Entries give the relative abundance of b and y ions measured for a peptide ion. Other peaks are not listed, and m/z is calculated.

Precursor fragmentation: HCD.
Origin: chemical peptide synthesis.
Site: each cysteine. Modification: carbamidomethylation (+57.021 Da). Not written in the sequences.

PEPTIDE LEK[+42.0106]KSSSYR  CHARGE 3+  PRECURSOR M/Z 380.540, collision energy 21
175.12 1 y1
243.13 11 b2
271.17 2 b4^2
314.69 2 b5^2
338.18 3 y2
358.20 1 b6^2
364.19 4 y6^2
413.24 3 b3
425.21 9 y3
449.24 100 y7^2
512.25 9 y4
513.76 92 y8^2
599.28 14 y5
727.37 6 y6

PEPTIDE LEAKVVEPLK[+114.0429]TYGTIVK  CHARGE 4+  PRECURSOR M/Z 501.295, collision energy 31
147.11 29 y1
243.13 41 b2
246.18 25 y2
271.17 1 b5^2
314.17 5 b3
320.71 2 b6^2
340.70 3 y6^2
359.27 9 y3
385.23 14 b7^2
391.23 2 y7^2
407.91 1 b10^3
411.91 2 y10^3
433.75 18 b8^2
441.59 1 b11^3
442.27 7 b4
460.31 10 y4
490.29 4 b9^2
512.30 22 y8^2
517.33 66 y5
541.33 16 b5
568.84 9 y9^2
586.33 11 b15^3
587.35 8 y15^3
617.36 100 y10^2
619.36 2 b16^3
630.36 11 y16^3
640.40 20 b6
680.40 49 y6
681.89 3 y11^2
731.42 1 y12^2
743.42 1 b12^2
769.45 28 b7
780.95 3 y13^2
781.45 71 y7
866.50 6 b8
979.58 5 b9
1023.58 13 y8
1136.67 2 y9
1233.72 2 y10

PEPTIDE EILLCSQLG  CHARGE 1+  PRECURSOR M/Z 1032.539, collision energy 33
243.13 67 b2
317.18 7 y3
356.22 100 b3
404.21 5 y4
469.30 28 b4
564.24 8 y5
629.33 10 b5
716.36 4 b6
844.42 7 b7

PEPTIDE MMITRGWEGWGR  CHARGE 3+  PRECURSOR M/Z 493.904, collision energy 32
175.12 7 y1
232.14 3 y2
263.09 7 b2
418.22 2 y3
475.24 12 y4
502.25 3 y8^2
552.77 24 y9^2
604.28 4 y5
609.31 100 y10^2
674.83 74 y11^2
847.38 6 y7

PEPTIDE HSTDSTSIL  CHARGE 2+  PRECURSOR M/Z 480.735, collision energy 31
132.10 73 y1
225.10 41 b2
245.19 24 y2
326.15 6 b3
441.17 43 b4
528.20 39 b5
629.25 22 b6
716.28 100 b7
829.37 12 b8

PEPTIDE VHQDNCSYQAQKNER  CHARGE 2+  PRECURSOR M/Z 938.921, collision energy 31
175.12 14 y1
237.13 100 b2
365.19 40 b3
418.20 29 y3
480.22 25 b4
546.30 23 y4
674.36 21 y5
699.31 16 y11^2
745.40 32 y6
820.86 72 y13^2
873.45 15 y7
889.39 85 y14^2
1036.52 15 y8
1123.55 30 y9
1132.45 15 b9
1397.62 30 y11
1512.65 43 y12
1640.71 38 y13

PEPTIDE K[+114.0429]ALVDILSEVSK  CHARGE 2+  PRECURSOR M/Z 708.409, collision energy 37
147.11 28 y1
234.14 82 y2
314.18 60 b2
333.21 49 y3
427.27 100 b3
434.27 2 b7^2
462.26 29 y4
477.78 2 b8^2
526.33 29 b4
542.31 6 b9^2
549.29 82 y5
641.36 22 b5
662.37 52 y6
754.45 33 b6
775.46 37 y7
867.53 10 b7
890.48 78 y8
954.56 4 b8
989.55 64 y9
1083.60 7 b9
1102.64 83 y10
1173.67 35 y11
1182.67 2 b10